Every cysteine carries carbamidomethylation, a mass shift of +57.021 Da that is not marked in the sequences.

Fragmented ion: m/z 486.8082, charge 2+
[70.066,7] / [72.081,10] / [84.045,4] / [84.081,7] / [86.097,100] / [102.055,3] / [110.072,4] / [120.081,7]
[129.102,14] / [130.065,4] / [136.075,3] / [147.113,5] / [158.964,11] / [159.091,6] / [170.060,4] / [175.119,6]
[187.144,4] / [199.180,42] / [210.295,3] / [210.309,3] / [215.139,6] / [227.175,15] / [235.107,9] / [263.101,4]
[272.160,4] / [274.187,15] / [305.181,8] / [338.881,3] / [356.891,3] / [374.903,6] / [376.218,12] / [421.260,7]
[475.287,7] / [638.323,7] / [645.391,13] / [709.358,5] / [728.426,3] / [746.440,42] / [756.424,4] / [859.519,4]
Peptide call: LLTGIVASAK (near certain)
Chemical formula: C44H81N11O13; Calculated monoisotopic mass: 971.6015 Da; Precursor mass error: +0.3 ppm; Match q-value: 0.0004; Source protein: Small ribosomal subunit protein uS17 (rps17p, A0A060HH64); Residues: 33-42; Protein's organism: Nitrososphaera viennensis; Precursor neutral mass: 971.602 Da; Order taken from the database: G4-I5, S8-A9
Matched peaks:
[70.066,7] unassigned / [72.081,10] imm V / [84.045,4] unassigned / [84.081,7] imm K-NH3 / [86.097,100] imm L/I / [102.055,3] unassigned / [110.072,4] unassigned / [120.081,7] unassigned
[129.102,14] y1-H2O / [130.065,4] unassigned / [136.075,3] unassigned / [147.113,5] y1 / [158.964,11] unassigned / [159.091,6] unassigned / [170.060,4] unassigned / [175.119,6] unassigned
[187.144,4] internal-LT-CO / [199.180,42] a2 / [210.295,3] unassigned / [210.309,3] unassigned / [215.139,6] internal-LT / [227.175,15] b2 / [235.107,9] unassigned / [263.101,4] unassigned
[272.160,4] internal-LTG / [274.187,15] unassigned / [305.181,8] y3 / [338.881,3] unassigned / [356.891,3] unassigned / [374.903,6] unassigned / [376.218,12] y4 / [421.260,7] y9-H2O++
[475.287,7] y5 / [638.323,7] unassigned / [645.391,13] y7 / [709.358,5] unassigned / [728.426,3] y8-H2O / [746.440,42] y8 / [756.424,4] unassigned / [859.519,4] y9

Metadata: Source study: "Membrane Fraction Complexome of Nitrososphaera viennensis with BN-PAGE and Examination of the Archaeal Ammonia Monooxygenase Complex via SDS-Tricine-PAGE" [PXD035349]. The sample was prepared from Nitrososphaera viennensis EN76. Cleaved with trypsin. Instrument used: Q Exactive HF. Fragments with a clear isotope pattern were recalculated as singly charged ions.